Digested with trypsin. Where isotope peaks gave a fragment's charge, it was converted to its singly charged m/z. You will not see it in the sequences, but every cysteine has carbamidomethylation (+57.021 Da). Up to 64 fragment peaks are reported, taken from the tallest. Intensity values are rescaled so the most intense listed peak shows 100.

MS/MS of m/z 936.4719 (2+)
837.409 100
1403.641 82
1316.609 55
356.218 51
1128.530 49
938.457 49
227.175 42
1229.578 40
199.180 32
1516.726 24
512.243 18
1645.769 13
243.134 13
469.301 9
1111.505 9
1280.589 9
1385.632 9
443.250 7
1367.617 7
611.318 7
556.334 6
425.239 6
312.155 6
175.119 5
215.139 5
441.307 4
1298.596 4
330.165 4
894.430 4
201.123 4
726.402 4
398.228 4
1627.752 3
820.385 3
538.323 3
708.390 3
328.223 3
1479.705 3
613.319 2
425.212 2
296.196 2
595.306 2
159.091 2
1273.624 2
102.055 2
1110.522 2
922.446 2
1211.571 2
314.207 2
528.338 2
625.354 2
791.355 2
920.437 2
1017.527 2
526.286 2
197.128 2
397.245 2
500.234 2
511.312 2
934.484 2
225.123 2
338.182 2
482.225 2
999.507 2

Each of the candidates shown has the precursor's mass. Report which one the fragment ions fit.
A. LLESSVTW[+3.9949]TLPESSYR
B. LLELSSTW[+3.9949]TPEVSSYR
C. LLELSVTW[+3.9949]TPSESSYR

Option: B; peptide: LLELSSTW[+3.9949]TPEVSSYR. Matched b and y ion counts: 9 for A, 18 for B and 12 for C.

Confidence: 90%
Identified fragments: 102.055 [Imm-E], 159.091 [Imm-W], 175.119 [y1], 199.180 [a2], 201.123 [internal-LS], 215.139 [internal-LE-28], 225.123 [internal-LE-18], 227.175 [b2], 243.134 [internal-LE], 312.155 [internal-ELS-18], 328.223 [a3], 330.165 [internal-ELS], 338.182 [y2], 356.218 [b3], 425.212 [y3], 441.307 [a4], 443.250 [internal-LELS], 469.301 [b4], 500.234 [internal-PEVSS], 512.243 [y4], 528.338 [a5], 538.323 [b5-18], 556.334 [b5], 611.318 [y5], 625.354 [b6-18], 726.402 [b7-18], 820.385 [y7-17], 837.409 [y7], 934.484 [b8], 938.457 [y8], 1017.527 [b9-18], 1110.522 [y9-18], 1111.505 [y9-17], 1128.530 [y9], 1211.571 [y10-18], 1229.578 [y10], 1298.596 [y11-18], 1316.609 [y11], 1385.632 [y12-18], 1403.641 [y12], 1516.726 [y13], 1627.752 [y14-18], 1645.769 [y14]